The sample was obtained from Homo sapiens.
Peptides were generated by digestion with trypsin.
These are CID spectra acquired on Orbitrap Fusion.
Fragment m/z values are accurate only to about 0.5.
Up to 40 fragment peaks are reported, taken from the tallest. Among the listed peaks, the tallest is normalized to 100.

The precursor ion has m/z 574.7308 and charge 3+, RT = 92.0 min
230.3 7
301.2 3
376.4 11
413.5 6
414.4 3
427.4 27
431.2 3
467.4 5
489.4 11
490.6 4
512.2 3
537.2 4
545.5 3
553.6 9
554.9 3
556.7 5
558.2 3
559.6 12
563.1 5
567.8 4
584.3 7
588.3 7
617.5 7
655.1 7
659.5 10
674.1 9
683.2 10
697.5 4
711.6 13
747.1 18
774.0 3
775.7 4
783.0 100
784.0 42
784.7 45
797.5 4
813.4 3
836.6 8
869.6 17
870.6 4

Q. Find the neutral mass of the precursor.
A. Evaluating 3 × (m/z − 1.00728) gives 1721.171 Da.

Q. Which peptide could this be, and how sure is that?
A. [+229.1629]-AIK[+42.0106]LRPIAVIK[+229.1629]
Reliability: 99%
Close rivals: none in contention

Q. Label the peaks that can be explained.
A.
ion	m/z
y1	376.4
y2	489.4
y4	659.5
y6	869.6
y9++	655.1
y10++	711.6
b1	301.2
b3	584.3
b4	697.5
b5++	427.4
b9++	617.5
b10++	674.1
b5-NH3	836.6
y6 isotope	870.6

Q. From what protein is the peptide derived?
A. RNA-splicing ligase RtcB homolog (RTCB, Q9Y3I0), residues 494 to 504.